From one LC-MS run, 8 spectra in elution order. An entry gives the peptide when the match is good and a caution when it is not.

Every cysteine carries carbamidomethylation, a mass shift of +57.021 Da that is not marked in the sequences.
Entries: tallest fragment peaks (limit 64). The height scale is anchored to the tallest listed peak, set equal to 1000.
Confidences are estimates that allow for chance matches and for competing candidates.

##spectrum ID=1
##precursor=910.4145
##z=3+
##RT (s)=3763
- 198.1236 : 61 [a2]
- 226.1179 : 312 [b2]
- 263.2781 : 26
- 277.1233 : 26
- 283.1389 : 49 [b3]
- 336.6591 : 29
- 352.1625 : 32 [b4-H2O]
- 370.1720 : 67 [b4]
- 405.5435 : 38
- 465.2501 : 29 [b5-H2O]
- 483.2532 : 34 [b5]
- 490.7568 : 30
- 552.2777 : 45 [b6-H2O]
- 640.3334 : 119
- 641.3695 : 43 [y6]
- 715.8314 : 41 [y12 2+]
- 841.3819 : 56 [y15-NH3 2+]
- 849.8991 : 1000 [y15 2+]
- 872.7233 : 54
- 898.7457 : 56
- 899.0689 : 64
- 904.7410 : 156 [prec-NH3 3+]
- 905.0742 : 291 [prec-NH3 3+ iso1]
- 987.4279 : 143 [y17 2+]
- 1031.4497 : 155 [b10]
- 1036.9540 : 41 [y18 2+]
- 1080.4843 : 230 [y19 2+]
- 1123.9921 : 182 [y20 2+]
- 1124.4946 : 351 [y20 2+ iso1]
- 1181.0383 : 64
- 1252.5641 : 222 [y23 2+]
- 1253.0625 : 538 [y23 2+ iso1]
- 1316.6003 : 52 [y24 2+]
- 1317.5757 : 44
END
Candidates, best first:
  PQGSLSSVCDPNGGQCQCRPNVVGR | 90%
Intensity explained: 88%
Taxon: Homo sapiens
Order not fixed by the main ion series: C9-D10, P11-G13, G14-R19, P20-R25

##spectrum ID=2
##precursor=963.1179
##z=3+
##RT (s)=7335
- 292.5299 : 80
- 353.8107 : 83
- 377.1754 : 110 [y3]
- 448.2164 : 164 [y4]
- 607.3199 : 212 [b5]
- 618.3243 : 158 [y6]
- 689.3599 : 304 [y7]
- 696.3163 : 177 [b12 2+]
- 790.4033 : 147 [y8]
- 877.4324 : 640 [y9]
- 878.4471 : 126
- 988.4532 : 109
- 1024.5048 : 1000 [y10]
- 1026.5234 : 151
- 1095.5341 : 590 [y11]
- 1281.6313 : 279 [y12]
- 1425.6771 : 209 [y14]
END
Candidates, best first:
  NLIHEPLDQGNCAGSWAFSTAAVASDR | 90%
Intensity explained: 88%
Taxon: Homo sapiens
Order not fixed by the main ion series: N1-E5, P6-C12, G14-S15, A22-V23, S25-R27

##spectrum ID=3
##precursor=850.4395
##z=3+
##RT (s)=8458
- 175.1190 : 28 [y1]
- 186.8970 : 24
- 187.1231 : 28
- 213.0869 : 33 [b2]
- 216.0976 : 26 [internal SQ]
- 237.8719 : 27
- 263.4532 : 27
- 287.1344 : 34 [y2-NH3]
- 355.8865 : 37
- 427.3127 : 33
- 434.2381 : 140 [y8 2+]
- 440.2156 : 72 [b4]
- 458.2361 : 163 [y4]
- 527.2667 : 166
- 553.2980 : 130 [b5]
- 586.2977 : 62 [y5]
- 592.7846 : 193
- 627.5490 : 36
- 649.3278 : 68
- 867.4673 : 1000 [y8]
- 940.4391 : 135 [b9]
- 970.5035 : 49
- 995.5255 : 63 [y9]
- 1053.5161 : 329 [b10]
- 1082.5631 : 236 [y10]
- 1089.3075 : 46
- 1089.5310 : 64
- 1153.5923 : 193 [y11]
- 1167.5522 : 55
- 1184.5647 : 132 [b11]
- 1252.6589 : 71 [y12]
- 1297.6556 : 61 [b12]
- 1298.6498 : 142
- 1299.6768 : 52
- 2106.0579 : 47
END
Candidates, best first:
  PDVQITGNN(deam)IMLVASQPALQGPER | 50%
  PDVQITGN(deam)NIMLVASQPALQGPER | 45%
The peaks do not settle the modification site.
Taxon: Homo sapiens

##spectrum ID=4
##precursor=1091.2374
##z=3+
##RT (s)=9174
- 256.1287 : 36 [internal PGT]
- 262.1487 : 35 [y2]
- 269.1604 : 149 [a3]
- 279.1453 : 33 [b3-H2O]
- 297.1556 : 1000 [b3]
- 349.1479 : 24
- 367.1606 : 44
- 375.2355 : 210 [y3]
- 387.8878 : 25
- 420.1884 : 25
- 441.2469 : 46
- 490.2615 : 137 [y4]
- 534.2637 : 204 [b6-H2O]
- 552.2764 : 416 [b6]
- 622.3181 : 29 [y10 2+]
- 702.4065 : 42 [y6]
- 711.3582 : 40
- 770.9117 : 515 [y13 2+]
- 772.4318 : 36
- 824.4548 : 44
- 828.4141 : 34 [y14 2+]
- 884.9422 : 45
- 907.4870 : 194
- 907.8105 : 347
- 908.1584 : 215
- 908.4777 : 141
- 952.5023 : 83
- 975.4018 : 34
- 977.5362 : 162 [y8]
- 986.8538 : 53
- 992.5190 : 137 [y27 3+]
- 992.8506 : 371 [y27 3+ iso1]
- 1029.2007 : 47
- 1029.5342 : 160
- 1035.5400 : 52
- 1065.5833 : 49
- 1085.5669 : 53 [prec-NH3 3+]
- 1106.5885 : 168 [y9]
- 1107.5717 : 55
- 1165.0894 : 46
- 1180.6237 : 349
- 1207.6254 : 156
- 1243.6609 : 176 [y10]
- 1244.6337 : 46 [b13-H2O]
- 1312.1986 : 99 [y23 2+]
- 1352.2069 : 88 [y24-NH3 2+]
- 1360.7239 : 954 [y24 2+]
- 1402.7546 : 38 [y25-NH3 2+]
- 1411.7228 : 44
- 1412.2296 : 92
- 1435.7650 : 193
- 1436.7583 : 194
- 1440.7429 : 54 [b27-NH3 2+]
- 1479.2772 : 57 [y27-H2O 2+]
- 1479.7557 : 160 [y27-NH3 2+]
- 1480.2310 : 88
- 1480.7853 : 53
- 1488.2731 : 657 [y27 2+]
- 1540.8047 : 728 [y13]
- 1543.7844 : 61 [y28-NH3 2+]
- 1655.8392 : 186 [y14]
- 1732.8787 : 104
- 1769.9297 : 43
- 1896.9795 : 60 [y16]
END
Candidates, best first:
  PAQPGTPPLSSTQLQIDPSLHEFQLVDLSR | 90%
Intensity explained: 69%
Taxon: Homo sapiens
Order not fixed by the main ion series: P1-Q3, P4-T6, P8-L14, Q15-I16, P18-L20, F23-Q24, L25-V26, S29-R30

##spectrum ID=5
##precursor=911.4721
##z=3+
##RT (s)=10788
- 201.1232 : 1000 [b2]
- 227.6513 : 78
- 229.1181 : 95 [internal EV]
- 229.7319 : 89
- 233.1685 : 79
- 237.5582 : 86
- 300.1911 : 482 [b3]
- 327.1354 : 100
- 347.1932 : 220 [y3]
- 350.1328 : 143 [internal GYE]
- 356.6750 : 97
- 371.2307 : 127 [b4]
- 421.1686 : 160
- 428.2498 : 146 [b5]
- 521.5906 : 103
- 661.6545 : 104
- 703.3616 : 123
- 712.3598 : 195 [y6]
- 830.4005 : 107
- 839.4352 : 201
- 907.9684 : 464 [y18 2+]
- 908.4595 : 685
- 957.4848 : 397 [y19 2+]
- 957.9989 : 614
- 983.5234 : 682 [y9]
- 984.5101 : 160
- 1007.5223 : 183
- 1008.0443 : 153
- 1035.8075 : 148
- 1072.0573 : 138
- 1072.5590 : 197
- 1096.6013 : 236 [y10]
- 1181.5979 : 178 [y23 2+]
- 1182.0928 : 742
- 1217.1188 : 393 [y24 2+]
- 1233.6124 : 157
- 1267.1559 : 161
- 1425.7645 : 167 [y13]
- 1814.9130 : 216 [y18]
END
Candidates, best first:
  SIVAGYEVVGSSSASELLSAIEHVAEK | 90%
Intensity explained: 52%
Taxon: Homo sapiens
Order not fixed by the main ion series: S1-I2, Y6-V8, G10-A14, S15-L17, S19-I21, E22-V24, A25-K27

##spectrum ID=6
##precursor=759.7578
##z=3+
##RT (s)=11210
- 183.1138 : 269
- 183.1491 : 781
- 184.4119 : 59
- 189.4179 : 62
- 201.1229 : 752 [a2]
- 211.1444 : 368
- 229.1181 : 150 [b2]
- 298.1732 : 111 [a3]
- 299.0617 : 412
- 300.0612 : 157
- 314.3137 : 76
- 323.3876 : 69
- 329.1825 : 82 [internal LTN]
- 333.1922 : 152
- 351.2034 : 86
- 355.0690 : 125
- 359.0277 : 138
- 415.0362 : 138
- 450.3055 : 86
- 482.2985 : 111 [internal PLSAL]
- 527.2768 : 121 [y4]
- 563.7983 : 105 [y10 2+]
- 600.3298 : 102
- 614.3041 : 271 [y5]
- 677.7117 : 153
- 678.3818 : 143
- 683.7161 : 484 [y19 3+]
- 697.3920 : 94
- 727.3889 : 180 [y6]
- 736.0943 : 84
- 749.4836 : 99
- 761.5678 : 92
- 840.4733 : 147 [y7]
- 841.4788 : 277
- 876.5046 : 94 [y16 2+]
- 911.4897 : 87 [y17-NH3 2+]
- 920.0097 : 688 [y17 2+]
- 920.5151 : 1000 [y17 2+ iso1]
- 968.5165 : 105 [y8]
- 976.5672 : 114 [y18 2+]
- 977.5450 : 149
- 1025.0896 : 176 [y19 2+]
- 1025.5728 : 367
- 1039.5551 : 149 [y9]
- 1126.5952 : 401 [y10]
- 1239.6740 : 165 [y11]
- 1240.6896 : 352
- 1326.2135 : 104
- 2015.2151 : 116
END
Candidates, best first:
  EVPLSALTNILSAQLISHWKG | 99%
Intensity explained: 52%
Taxon: Homo sapiens
Order not fixed by the main ion series: E1-V2, A6-I10, H18-G21

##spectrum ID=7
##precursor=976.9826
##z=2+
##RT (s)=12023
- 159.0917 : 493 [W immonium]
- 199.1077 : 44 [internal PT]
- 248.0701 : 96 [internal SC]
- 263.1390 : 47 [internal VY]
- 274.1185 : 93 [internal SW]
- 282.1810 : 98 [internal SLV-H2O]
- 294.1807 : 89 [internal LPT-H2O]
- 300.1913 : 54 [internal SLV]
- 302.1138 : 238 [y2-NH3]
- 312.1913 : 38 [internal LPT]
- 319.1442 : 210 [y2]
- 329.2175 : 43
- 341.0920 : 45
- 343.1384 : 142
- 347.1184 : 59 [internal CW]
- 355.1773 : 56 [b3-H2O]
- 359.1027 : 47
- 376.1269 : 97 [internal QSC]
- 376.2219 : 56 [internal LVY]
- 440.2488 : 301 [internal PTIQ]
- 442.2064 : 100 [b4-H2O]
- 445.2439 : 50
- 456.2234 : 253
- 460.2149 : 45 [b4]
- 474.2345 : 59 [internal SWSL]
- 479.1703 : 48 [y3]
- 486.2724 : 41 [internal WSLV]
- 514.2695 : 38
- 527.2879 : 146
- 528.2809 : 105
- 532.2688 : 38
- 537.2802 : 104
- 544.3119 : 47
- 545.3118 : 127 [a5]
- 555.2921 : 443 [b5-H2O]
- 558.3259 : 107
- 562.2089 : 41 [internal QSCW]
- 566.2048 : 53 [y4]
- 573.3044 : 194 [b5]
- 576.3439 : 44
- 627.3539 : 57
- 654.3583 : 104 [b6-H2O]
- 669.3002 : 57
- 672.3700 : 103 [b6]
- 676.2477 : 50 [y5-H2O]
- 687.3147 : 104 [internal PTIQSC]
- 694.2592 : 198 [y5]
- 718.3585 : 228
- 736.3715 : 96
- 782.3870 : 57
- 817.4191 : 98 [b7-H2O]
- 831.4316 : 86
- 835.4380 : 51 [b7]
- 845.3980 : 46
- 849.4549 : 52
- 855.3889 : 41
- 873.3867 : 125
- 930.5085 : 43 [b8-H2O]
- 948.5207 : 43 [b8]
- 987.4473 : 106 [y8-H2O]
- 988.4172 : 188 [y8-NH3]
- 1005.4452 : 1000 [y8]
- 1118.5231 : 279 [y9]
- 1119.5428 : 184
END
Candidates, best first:
  VSWSLVYLPTIQSCWN | 99%
Intensity explained: 71%
Taxon: Homo sapiens
Order not fixed by the main ion series: V1-S4, P9-I11, W15-N16

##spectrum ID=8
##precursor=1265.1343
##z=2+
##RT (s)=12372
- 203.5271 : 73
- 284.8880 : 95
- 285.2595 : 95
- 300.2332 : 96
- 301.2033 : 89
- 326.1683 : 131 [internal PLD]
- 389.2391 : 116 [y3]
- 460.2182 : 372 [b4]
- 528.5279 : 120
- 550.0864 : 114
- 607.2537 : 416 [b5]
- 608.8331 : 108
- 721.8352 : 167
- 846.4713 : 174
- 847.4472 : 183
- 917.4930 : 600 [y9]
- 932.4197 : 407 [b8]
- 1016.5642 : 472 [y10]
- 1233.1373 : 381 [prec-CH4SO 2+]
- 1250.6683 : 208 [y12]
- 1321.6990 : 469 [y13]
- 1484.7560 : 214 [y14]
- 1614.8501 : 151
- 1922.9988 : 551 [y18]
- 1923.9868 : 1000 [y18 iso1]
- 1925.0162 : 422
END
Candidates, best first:
  PSFQM(ox)PLDLYAYAVATGDALLEK | 90%
Intensity explained: 74%
Taxon: Homo sapiens
Order not fixed by the main ion series: P1-Q4, P6-D8, Y12-A13, A15-L20, L21-K23

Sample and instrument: The sample derives from Homo sapiens. Precursor fragmentation: HCD.